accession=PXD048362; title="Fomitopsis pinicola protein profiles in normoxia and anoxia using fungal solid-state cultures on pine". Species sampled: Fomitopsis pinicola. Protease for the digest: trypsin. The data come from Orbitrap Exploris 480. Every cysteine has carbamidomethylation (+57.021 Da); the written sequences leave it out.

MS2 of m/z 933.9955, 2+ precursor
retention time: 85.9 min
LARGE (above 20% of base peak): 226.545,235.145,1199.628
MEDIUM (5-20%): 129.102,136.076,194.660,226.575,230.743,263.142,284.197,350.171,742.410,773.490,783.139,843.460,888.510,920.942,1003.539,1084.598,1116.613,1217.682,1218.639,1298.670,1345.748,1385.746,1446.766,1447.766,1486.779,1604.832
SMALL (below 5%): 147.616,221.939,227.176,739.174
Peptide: YVSATGATLDDTTGLLRL (99%)
Modifications: none | Molecular formula: C81H135N21O29 | Theoretical neutral mass: 1865.9735 Da | Precursor mass error: +1.6 ppm | Cleavages seen: 9 of 17 | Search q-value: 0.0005 | Observed mass: 1865.976 Da
Peak assignments: 136.076: Imm-Y, 235.145: a2, 263.142: b2, 284.197: int GLL, 350.171: b3, 773.490: y7, 843.460: y17-H2O++, 888.510: y8, 1003.539: y9, 1116.613: y10, 1217.682: y11, 1345.748: y13, 1446.766: y14, 1447.766: y14 13C, 1604.832: y16